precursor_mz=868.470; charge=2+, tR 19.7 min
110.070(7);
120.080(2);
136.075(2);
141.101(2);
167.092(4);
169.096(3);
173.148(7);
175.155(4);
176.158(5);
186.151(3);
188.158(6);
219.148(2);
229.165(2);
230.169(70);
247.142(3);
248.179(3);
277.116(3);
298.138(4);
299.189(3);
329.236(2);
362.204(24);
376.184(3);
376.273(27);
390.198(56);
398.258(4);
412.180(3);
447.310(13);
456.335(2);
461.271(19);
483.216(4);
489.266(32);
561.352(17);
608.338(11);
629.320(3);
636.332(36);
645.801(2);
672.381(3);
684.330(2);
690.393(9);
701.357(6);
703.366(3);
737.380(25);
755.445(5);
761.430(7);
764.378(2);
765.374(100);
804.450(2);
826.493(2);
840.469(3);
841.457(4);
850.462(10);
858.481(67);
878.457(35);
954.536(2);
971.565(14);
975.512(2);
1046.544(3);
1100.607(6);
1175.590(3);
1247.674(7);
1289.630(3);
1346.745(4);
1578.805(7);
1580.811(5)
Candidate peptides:
* (+229.16)-C(+57.02)VFELPAENAK(+229.16), confident
Elemental formula: C72[13C]8H128N16[15N]2O22S
Intensity explained: 88%
Backbone bonds with an ion: 10 of 10
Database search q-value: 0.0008
Precursor neutral mass: 1734.925 Da
Order not fixed by the main ion series: none
Ions assigned:
376.273 y1
447.310 y2
561.352 y3
690.393 y4
761.430 y5
858.481 y6
971.565 y7
1100.607 y8
1247.674 y9
1346.745 y10
390.198 b1
489.266 b2
636.332 b3
765.374 b4
878.457 b5
975.512 b6
1046.544 b7
1175.590 b8
1289.630 b9
672.381 y4-H2O
840.469 y6-H2O
841.457 y6-NH3
954.536 y7-NH3
362.204 a1
461.271 a2
608.338 a3
737.380 a4
850.462 a5
141.101 int(PA-CO)
169.096 int(PA)
219.148 int(VF-CO)
247.142 int(VF)
277.116 int(FE)
298.138 int(PAE)
376.184 int(VFE)
412.180 int(PAEN)
483.216 int(PAENA)
120.080 immonium F
230.169 tag ion

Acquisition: The digest was prepared with trypsin. The technique used to fragment the peptides was HCD.